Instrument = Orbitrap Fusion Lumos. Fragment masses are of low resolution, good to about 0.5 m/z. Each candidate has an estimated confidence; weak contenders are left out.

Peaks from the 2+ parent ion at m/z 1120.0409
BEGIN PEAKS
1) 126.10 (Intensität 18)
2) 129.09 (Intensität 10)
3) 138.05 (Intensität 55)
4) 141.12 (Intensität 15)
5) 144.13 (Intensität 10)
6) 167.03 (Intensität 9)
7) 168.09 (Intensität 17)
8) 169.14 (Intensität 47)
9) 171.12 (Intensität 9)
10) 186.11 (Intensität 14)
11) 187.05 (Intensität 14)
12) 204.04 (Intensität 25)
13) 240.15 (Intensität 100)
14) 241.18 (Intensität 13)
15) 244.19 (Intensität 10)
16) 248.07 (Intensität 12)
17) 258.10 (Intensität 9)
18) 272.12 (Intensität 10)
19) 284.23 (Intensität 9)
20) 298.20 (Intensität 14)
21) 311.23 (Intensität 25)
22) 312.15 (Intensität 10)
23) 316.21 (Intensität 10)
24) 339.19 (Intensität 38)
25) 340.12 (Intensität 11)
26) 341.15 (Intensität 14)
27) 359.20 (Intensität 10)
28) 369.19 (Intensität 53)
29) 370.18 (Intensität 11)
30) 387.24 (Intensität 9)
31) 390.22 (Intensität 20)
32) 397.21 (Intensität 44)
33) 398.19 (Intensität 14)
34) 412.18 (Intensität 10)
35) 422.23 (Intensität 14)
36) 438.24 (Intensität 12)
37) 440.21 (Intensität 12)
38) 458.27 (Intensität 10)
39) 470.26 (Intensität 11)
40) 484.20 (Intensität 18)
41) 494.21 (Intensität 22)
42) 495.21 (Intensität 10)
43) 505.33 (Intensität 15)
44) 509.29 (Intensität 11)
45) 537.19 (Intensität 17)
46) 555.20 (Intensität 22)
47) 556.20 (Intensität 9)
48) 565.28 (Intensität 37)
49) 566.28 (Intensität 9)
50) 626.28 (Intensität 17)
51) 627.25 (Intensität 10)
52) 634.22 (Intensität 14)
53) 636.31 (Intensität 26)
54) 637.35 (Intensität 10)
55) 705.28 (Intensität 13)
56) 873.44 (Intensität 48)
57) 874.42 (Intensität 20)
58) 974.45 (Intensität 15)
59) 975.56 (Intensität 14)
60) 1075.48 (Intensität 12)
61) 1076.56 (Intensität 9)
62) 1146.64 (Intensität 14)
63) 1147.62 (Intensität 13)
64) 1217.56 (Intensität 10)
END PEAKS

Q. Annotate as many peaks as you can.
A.
248.07 → y2 +TK
390.22 → y4 +AA
505.33 → y5 +D
634.22 → y6 +E
705.28 → y7 +A
873.44 → y9 +PA
974.45 → y10 +T
1217.56 → y13 +AAT
298.20 → b3 +[Ammonia-loss]-QAD
397.21 → b4 +V
494.21 → b5 +P
565.28 → b6 +A
636.31 → b7 +A
129.09 → y1-H2O
369.19 → a4
537.19 → a6
1075.48 → y11 or b12-H2O
1146.64 → y12 or b13-H2O
398.19 → b4 iso1
566.28 → b6 iso1
637.35 → b7 iso1
874.42 → y9 iso1

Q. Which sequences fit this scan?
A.
* [Ammonia-loss]-QADVPAAVTDAAATTPAAEDAATK | 0.99

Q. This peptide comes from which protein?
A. Neuromodulin (Gap43, P06837), residues 158 to 181.

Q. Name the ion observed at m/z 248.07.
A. m/z 248.07, ion y2, the last 2 residues (TK), charge 1+.

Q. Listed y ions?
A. y2, y4, y5, y6, y7, y9, y10 and y13.